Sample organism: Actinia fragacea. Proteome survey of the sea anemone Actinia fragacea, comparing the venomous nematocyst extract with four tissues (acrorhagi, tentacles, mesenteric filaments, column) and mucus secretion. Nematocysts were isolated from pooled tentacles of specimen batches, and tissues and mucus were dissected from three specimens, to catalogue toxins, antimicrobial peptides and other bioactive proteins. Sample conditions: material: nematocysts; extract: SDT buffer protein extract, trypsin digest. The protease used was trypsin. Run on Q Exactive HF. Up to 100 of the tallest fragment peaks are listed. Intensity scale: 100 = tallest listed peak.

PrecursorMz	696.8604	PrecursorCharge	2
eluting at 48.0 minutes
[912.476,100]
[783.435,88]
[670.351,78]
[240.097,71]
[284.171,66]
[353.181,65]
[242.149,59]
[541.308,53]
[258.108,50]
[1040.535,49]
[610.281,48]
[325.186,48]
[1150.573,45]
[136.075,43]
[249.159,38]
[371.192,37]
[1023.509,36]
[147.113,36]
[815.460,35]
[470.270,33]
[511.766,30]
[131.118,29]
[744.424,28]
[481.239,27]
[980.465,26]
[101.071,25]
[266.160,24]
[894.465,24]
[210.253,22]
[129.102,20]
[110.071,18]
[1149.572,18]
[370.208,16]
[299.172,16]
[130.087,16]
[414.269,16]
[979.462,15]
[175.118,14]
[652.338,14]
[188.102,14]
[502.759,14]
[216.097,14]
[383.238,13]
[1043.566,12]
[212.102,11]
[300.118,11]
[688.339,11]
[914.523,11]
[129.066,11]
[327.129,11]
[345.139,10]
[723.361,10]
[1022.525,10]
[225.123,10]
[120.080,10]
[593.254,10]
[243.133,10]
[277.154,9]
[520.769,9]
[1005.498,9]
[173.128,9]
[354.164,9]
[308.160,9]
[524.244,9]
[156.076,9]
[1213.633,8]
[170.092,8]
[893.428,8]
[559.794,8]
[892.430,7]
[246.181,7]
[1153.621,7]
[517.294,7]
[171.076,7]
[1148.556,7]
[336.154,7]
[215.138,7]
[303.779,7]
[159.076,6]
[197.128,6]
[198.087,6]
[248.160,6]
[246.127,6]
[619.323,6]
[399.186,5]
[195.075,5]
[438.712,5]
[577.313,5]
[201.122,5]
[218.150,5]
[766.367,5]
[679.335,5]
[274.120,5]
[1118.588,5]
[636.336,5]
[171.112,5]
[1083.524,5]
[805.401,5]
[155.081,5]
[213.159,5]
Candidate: (pyro)-QQIQELEASVHK
Conf.: 0.99
Explained intensity: 64%; Cleavages seen: 10 of 11; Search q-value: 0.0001; Precursor neutral mass: 1391.706 Da
Peaks accounted for:
101.071 → imm Q
110.071 → imm H
129.102 → y1-H2O
130.087 → y1-NH3
147.113 → y1
159.076 → int(AS)
212.102 → a2
215.138 → int(EL-CO)
225.123 → int(EL-H2O)
240.097 → b2
242.149 → int(QI)
243.133 → int(EL)
258.108 → int(QE)
266.160 → y2-H2O
284.171 → y2
325.186 → a3
336.154 → b3-NH3
353.181 → b3
370.208 → int(QIQ)
371.192 → int(IQE)
383.238 → y3
470.270 → y4
481.239 → b4
511.766 → y9-H2O^2
520.769 → y9^2
541.308 → y5
577.313 → y10^2
593.254 → b5-NH3
610.281 → b5
652.338 → y6-H2O
670.351 → y6
688.339 → prec-NH3^2
723.361 → b6
783.435 → y7
894.465 → y8-H2O
912.476 → y8
1022.525 → y9-H2O
1023.509 → y9-NH3
1040.535 → y9
1153.621 → y10